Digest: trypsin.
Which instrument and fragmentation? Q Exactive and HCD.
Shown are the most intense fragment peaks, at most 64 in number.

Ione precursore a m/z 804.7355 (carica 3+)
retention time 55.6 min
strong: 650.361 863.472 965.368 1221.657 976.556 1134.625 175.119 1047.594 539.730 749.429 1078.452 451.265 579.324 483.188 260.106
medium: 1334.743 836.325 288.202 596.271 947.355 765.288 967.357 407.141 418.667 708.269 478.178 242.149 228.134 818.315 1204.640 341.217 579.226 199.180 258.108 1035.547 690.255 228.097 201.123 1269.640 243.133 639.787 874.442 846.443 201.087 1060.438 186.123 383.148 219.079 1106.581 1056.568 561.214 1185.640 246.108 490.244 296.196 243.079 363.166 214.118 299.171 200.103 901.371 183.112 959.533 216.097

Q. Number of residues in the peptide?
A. The peptide is 22 residues long.

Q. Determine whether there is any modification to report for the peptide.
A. Yes, it is modified: oxidation on M3.

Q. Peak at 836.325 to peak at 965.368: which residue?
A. gap=129.043; residue=glutamate (E); residue mass=129.043

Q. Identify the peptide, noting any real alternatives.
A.
#1 MQM[Oxidation]ATEGAELLSSALNVAQYLR (confidence 85%)
#2 M[Oxidation]QMATEGAELLSSALNVAQYLR (confidence 10%)
Too few site-determining ions to place the modification firmly.

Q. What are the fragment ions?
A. y5 = 650.361, y7 = 863.472, b9 = 965.368, y11 = 1221.657, y8 = 976.556, y10 = 1134.625, y1 = 175.119, y9 = 1047.594, y6 = 749.429, b10 = 1078.452, y3 = 451.265, y4 = 579.324, b2 = 260.106, y12 = 1334.743, b8 = 836.325, y2 = 288.202, b9-H2O = 947.355, b7 = 765.288, b3 = 407.141, b6 = 708.269, b4 = 478.178, int. LN = 228.134, b8-H2O = 818.315, y11-NH3 = 1204.640, b5 = 579.226, int. EGA = 258.108, b6-H2O = 690.255, int. SSA-H2O = 228.097, int. LS = 201.123, int. EL = 243.133, y7-NH3 = 846.443, int. AE = 201.087, b10-H2O = 1060.438, int. NV-CO = 186.123, int. M[Oxidation]A = 219.079, b5-H2O = 561.214, int. SSA = 246.108, b2-NH3 = 243.079, int. AQY = 363.166, int. NV = 214.118, int. ALN = 299.171, int. AQ = 200.103, b9-CH4SO = 901.371, int. LS-H2O = 183.112, y8-NH3 = 959.533

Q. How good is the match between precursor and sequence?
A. The calculated m/z is 804.7348, so the error is +0.9 ppm.

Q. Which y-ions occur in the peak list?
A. y1, y2, y3, y4, y5, y6, y7, y8, y9, y10, y11 and y12.

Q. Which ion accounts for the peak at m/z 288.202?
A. m/z 288.202 is identified as y2, representing the last 2 residues (LR), charge 1+.

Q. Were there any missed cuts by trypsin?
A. None were missed.